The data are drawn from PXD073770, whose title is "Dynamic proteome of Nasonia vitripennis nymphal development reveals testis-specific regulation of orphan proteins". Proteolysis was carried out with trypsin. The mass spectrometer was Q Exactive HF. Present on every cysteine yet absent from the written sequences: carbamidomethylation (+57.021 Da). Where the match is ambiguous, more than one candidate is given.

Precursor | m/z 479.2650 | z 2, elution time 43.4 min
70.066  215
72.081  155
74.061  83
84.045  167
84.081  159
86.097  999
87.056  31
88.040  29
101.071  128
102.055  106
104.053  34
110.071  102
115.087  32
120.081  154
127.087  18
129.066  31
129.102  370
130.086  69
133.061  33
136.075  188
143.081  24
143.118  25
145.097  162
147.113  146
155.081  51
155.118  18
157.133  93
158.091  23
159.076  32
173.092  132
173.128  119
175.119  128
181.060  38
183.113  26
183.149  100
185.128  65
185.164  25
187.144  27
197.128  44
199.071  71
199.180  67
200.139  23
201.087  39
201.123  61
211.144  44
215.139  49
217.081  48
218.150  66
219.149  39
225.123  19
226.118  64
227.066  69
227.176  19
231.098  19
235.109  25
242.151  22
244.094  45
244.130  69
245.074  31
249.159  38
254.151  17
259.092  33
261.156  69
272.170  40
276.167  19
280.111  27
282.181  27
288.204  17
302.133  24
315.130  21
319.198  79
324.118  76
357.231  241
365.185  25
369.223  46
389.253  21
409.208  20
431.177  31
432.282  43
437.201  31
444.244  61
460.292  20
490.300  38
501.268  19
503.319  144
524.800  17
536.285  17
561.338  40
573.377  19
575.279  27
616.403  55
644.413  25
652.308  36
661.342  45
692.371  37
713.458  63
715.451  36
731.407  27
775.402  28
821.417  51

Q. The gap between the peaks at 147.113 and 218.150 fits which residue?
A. The match is alanine (A): gap 71.037, residue mass 71.037.

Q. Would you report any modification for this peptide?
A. No modification to report.

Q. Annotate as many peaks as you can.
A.
147.113	y1
218.150	y2
319.198	y3
432.282	y4
503.319	y5
616.403	y6
713.458	y7
357.231	y7 2+
245.074	b2
129.102	y1-H2O
130.086	y1-NH3
200.139	y2-H2O
201.123	y2-NH3
227.066	b2-H2O
324.118	b3-H2O
437.201	b4-H2O
102.055	a1
217.081	a2
282.181	internal-PLA
70.066	imm P
74.061	imm T
84.045	imm E-H2O
84.081	imm K-NH3
86.097	imm L/I
88.040	imm D

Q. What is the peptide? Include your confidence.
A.
1. EDPLAITAK - 0.99
Probably co-isolated: LSADKVEMATLTR (3+), giving y1 175.119, y2 276.167, y3 389.253, y4 490.300, y5 561.338, y6 692.371, y7 821.417